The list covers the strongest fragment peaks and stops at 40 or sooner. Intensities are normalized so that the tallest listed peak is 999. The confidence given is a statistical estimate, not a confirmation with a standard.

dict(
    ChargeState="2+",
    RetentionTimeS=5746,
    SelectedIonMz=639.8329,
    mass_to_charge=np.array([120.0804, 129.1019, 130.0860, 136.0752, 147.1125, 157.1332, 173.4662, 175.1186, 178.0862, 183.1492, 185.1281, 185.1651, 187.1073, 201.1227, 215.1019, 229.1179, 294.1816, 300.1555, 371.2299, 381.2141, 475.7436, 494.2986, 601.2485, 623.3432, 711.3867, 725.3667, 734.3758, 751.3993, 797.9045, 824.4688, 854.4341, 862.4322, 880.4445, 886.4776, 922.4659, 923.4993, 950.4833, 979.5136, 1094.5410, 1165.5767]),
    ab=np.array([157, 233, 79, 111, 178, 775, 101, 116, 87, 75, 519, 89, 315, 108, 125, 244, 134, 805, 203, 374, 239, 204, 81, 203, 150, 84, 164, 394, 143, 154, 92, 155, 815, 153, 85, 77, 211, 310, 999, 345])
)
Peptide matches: {"LADVEQELSFK": "confident"}
Calculated mass: 1277.6503 Da | Precursor mass error: +0.7 ppm | Bonds covered: 10 of 10 | Protein match: Disks large homolog 5 (DLG5, Q8TDM6) | Residues: 1605-1615 | Species: Homo sapiens | Residues whose order the peaks leave open: none
Explained peaks:
imm(F): 120.0804
y1-H2O: 129.1019
y1-NH3: 130.0860
y1: 147.1125
a2: 157.1332
b2: 185.1281
int. DV-CO: 187.1073
int. LS: 201.1227
int. DV: 215.1019
int. VE: 229.1179
y2: 294.1816
b3: 300.1555
y3: 381.2141
y4: 494.2986
y5: 623.3432
y6-NH3: 734.3758
y6: 751.3993
y7-H2O: 862.4322
y7: 880.4445
y8: 979.5136
y9: 1094.5410
y10: 1165.5767

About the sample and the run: Species sampled: Homo sapiens. The digesting enzyme was trypsin. Note that the instrument was Orbitrap Fusion.